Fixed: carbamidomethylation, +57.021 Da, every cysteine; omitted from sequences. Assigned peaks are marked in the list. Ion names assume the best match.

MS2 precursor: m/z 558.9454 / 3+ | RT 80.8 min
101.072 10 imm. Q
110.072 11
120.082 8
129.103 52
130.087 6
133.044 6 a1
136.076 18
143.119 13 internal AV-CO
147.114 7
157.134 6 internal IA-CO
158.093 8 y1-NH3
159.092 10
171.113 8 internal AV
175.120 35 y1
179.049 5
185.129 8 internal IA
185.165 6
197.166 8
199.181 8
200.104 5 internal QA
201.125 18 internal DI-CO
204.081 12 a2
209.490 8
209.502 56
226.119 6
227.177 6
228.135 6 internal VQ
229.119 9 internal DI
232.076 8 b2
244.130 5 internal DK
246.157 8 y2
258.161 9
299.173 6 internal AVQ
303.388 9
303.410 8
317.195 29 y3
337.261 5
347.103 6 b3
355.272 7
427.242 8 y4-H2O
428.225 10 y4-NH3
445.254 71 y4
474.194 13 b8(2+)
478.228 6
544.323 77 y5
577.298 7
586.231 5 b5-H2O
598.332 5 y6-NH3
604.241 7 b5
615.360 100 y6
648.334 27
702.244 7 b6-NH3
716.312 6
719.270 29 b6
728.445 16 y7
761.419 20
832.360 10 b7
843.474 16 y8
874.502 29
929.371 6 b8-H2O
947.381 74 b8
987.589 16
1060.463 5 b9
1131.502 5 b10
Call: CADKEDIDIAVQAAR [high]
Theoretical neutral mass: 1673.8043 Da
Matched intensity: 65%
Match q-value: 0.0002
Precursor neutral mass: 1673.814 Da
Peptide ends: one end was not made by the enzyme
Residues whose order the peaks leave open: C1-A2, K4-E5

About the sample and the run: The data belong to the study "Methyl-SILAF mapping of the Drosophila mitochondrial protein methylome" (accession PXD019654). In terms of species, the sample is from Drosophila melanogaster. Proteolysis was carried out with trypsin. Fragmentation: HCD.